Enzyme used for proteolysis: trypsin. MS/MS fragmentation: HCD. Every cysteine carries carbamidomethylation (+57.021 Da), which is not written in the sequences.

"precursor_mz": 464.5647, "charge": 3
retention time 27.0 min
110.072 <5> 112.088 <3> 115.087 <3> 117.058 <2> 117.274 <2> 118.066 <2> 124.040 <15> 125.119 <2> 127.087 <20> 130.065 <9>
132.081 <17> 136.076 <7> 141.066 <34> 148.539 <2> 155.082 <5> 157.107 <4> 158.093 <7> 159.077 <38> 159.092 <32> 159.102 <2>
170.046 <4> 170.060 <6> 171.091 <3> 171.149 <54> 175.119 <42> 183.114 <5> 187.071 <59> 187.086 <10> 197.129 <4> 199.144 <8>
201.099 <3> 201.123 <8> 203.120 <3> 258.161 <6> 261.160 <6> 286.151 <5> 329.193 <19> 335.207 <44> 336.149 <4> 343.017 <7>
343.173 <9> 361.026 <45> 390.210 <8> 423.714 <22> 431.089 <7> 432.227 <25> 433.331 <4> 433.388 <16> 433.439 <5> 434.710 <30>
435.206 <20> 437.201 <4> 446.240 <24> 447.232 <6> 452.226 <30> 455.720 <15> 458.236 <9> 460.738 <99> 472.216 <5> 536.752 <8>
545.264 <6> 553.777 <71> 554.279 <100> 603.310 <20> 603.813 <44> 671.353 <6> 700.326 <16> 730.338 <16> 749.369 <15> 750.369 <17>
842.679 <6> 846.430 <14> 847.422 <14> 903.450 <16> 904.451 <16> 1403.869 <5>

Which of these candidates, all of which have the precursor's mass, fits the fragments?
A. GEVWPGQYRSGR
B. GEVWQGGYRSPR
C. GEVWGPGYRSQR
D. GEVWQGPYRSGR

Option: C; peptide: GEVWGPGYRSQR. b and y ion matches: 6 for A, 7 for B, 9 for C and 6 for D.

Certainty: 99%
Peak assignments:
mz,ion
112.088,immonium R-NH3
127.087,int. GP-CO
136.076,immonium Y
155.082,int. GP
157.107,y(1)-H2O
158.093,y(1)-NH3
159.077,a(2)
159.092,immonium W
175.119,y(1)
187.071,b(2)
286.151,y(2)-NH3
343.173,int. VWG
390.210,y(3)
423.714,y(7)-NH3(2+)
432.227,y(7)(2+)
452.226,y(8)-NH3(2+)
460.738,y(8)(2+)
472.216,b(4)
545.264,b(10)(2+)
553.777,y(9)(2+)
603.310,y(10)(2+)
749.369,y(6)-NH3
903.450,y(8)-NH3
904.451,y(8)-NH3 iso1